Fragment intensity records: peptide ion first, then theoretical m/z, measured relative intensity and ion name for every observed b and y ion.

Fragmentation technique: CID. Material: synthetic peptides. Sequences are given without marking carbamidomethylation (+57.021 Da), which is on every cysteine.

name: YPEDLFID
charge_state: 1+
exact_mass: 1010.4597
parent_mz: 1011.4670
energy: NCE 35
mass: [390.166, 505.193, 618.277, 622.308, 751.351, 765.345, 848.404, 878.429]
abundance: [5, 24, 34, 2, 2, 97, 11, 100]
assignment: ["b3", "b4", "b5", "y5", "y6", "b6", "y7", "b7"]

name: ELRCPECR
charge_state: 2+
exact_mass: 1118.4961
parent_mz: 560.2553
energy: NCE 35
mass: [175.119, 335.150, 361.141, 399.235, 439.192, 464.192, 495.734, 656.318, 721.276, 785.361, 945.392]
abundance: [4, 16, 1, 6, 2, 3, 100, 3, 11, 14, 12]
assignment: ["y1", "y2", "y5++", "b3", "y6++", "y3", "y7++", "b5", "y5", "b6", "b7"]

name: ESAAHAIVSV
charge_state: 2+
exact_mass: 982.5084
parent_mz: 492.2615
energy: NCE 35
mass: [205.118, 217.082, 304.187, 340.672, 359.156, 384.224, 390.206, 417.271, 433.722, 567.252, 625.367, 680.336, 696.404, 767.441, 779.405, 866.437]
abundance: [99, 2, 61, 1, 1, 2, 6, 4, 42, 3, 2, 74, 2, 5, 100, 18]
assignment: ["y2", "b2", "y3", "b7++", "b4", "y8++", "b8++", "y4", "b9++", "b6", "y6", "b7", "y7", "y8", "b8", "b9"]

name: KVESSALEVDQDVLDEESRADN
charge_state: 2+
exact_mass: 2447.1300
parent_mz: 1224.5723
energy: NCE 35
mass: [444.245, 475.226, 531.277, 562.258, 602.314, 691.301, 700.849, 715.398, 753.321, 757.391, 802.855, 814.904, 820.343, 844.441, 867.377, 879.426, 935.370, 943.509, 959.437, 987.463, 1002.953, 1046.469, 1048.454, 1058.536, 1065.513, 1101.032, 1110.991, 1147.523, 1158.546, 1160.525, 1186.595, 1262.550, 1301.622, 1390.608, 1400.690, 1505.635, 1513.774, 1604.703, 1628.801, 1733.746, 1757.844, 1846.830, 1886.887, 1917.867, 1973.919]
abundance: [2, 1, 1, 8, 4, 5, 8, 10, 1, 2, 9, 3, 29, 17, 2, 1, 18, 23, 5, 2, 4, 3, 26, 60, 12, 21, 6, 35, 100, 15, 11, 13, 23, 30, 16, 28, 19, 24, 37, 19, 7, 9, 7, 4, 1]
assignment: ["b4", "y4", "b5", "y5", "b6", "y6", "b13++", "b7", "y13++", "b14++", "y14++", "b15++", "y7", "b8", "y15++", "b16++", "y8", "b9", "y17++", "b18++", "y18++", "y19++", "y9", "b10", "b19++", "b20++", "y20++", "y10", "b21++", "y21++", "b11", "y11", "b12", "y12", "b13", "y13", "b14", "y14", "b15", "y15", "b16", "y16", "b17", "y17", "b18"]

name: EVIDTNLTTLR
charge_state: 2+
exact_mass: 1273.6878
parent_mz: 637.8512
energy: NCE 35
mass: [229.118, 288.203, 342.202, 389.251, 409.740, 457.229, 467.254, 490.298, 523.796, 558.277, 573.330, 603.382, 672.320, 717.425, 785.404, 818.473, 886.452, 933.500, 987.499, 1046.584, 1100.583]
abundance: [25, 19, 7, 63, 2, 5, 3, 100, 67, 11, 2, 36, 5, 57, 18, 41, 12, 93, 3, 69, 5]
assignment: ["b2", "y2", "b3", "y3", "y7++", "b4", "y8++", "y4", "y9++", "b5", "y10++", "y5", "b6", "y6", "b7", "y7", "b8", "y8", "b9", "y9", "b10"]

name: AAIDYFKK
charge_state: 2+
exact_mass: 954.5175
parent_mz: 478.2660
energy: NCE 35
mass: [143.081, 147.113, 256.166, 275.208, 350.687, 371.193, 407.229, 422.276, 442.747, 534.256, 585.340, 681.324, 700.366, 809.419, 813.451, 884.488]
abundance: [4, 3, 5, 2, 1, 8, 100, 8, 37, 3, 32, 6, 63, 3, 47, 3]
assignment: ["b2", "y1", "b3", "y2", "y5++", "b4", "y6++", "y3", "y7++", "b5", "y4", "b6", "y5", "b7", "y6", "y7"]

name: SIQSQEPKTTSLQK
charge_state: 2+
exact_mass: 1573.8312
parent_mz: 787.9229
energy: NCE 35
mass: [275.171, 329.182, 416.214, 475.287, 544.273, 576.335, 594.299, 623.836, 673.315, 677.383, 687.865, 714.870, 744.407, 770.368, 805.478, 902.531, 999.511, 1031.573, 1100.558, 1159.632, 1187.590, 1246.664, 1300.674, 1374.722, 1428.733]
abundance: [2, 6, 4, 9, 4, 6, 2, 15, 19, 13, 32, 4, 11, 38, 2, 100, 4, 28, 13, 6, 4, 21, 9, 4, 6]
assignment: ["y2", "b3", "b4", "y4", "b5", "y5", "b11++", "y11++", "b6", "y6", "y12++", "b13++", "y13++", "b7", "y7", "y8", "b9", "y9", "b10", "y10", "b11", "y11", "b12", "y12", "b13"]

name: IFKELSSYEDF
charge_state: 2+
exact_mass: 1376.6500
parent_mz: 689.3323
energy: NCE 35
mass: [261.160, 281.113, 389.255, 410.156, 518.297, 549.279, 559.256, 573.219, 606.793, 631.381, 632.790, 660.251, 718.413, 747.283, 805.445, 860.367, 968.509, 989.410, 1097.551, 1117.505, 1212.578, 1264.573]
abundance: [10, 21, 5, 11, 13, 5, 1, 21, 92, 100, 36, 25, 47, 61, 30, 7, 30, 21, 51, 49, 22, 7]
assignment: ["b2", "y2", "b3", "y3", "b4", "b9++", "y9++", "y4", "b10++", "b5", "y10++", "y5", "b6", "y6", "b7", "y7", "b8", "y8", "b9", "y9", "b10", "y10"]

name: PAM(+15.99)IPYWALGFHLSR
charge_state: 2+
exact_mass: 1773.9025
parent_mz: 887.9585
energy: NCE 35
mass: [262.151, 316.133, 375.235, 429.217, 512.294, 526.269, 543.796, 625.327, 659.362, 673.854, 689.333, 700.845, 716.384, 730.396, 757.387, 800.903, 803.914, 829.468, 839.432, 875.412, 900.505, 946.449, 1059.533, 1086.584, 1116.555, 1249.648, 1263.623, 1346.700, 1400.682, 1459.784, 1513.766, 1600.798]
abundance: [1, 19, 2, 26, 8, 2, 1, 4, 5, 5, 54, 2, 19, 5, 4, 2, 8, 12, 8, 7, 14, 5, 10, 8, 4, 5, 5, 100, 3, 6, 3, 3]
assignment: ["y2", "b3", "y3", "b4", "y4", "b5", "y9++", "y10++", "y5", "y11++", "b6", "b12++", "y6", "y12++", "b13++", "b14++", "y13++", "y7", "y14++", "b7", "y8", "b8", "b9", "y9", "b10", "y10", "b11", "y11", "b12", "y12", "b13", "b14"]

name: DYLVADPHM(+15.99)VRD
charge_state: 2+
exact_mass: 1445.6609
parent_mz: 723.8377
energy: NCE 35
mass: [279.098, 290.146, 385.684, 389.214, 392.182, 443.198, 478.716, 491.250, 528.251, 529.734, 536.250, 562.287, 584.793, 657.319, 666.324, 673.309, 677.314, 770.361, 774.367, 885.388, 911.426, 956.425, 1055.494, 1058.461, 1157.530, 1168.578]
abundance: [19, 4, 9, 5, 37, 1, 7, 22, 16, 3, 6, 12, 10, 13, 18, 4, 23, 100, 3, 32, 5, 46, 13, 5, 5, 2]
assignment: ["b2", "y2", "y6++", "y3", "b3", "y7++", "y8++", "b4", "y9++", "b9++", "y4", "b5", "y10++", "b11++", "y11++", "y5", "b6", "y6", "b7", "y7", "b8", "y8", "y9", "b9", "b10", "y10"]

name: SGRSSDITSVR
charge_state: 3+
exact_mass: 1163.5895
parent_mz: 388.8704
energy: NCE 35
mass: [175.119, 231.637, 274.187, 288.179, 295.630, 301.162, 352.172, 361.219, 402.696, 432.725, 446.212, 462.267, 475.226, 495.746, 510.775, 539.286, 575.351, 590.253, 703.337]
abundance: [3, 22, 12, 14, 14, 3, 74, 48, 25, 7, 3, 100, 3, 1, 2, 2, 6, 24, 12]
assignment: ["y1", "y4++", "y2", "y5++", "b6++", "b3", "b7++", "y3", "b8++", "y8++", "b9++", "y4", "b5", "b10++", "y9++", "y10++", "y5", "b6", "b7"]

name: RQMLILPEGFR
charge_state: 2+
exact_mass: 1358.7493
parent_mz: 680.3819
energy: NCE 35
mass: [285.167, 379.209, 416.207, 519.792, 529.292, 593.326, 605.304, 642.376, 718.388, 755.460, 831.472, 852.512, 944.556, 981.555, 1038.576, 1075.597, 1185.645, 1203.655]
abundance: [2, 75, 2, 1, 5, 2, 20, 26, 15, 67, 11, 3, 12, 100, 11, 20, 25, 47]
assignment: ["b2", "y3", "b3", "b9++", "b4", "b10++", "y5", "b5", "y6", "b6", "y7", "b7", "y8", "b8", "b9", "y9", "b10", "y10"]

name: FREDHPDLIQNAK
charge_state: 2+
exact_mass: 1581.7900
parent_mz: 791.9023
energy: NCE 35
mass: [304.177, 332.193, 433.219, 449.196, 460.251, 505.738, 548.246, 562.280, 573.336, 575.796, 626.309, 640.318, 683.331, 685.305, 686.420, 718.849, 782.358, 801.446, 897.385, 898.499, 1010.469, 1035.558, 1123.553, 1150.585, 1251.612, 1279.628, 1365.655, 1436.692]
abundance: [3, 5, 4, 4, 7, 6, 100, 5, 7, 1, 9, 1, 13, 42, 42, 40, 27, 4, 35, 43, 12, 63, 24, 3, 11, 2, 2, 2]
assignment: ["b2", "y3", "b3", "b7++", "y4", "b8++", "b4", "b9++", "y5", "y10++", "b10++", "y11++", "b11++", "b5", "y6", "b12++", "b6", "y7", "b7", "y8", "b8", "y9", "b9", "y10", "b10", "y11", "b11", "b12"]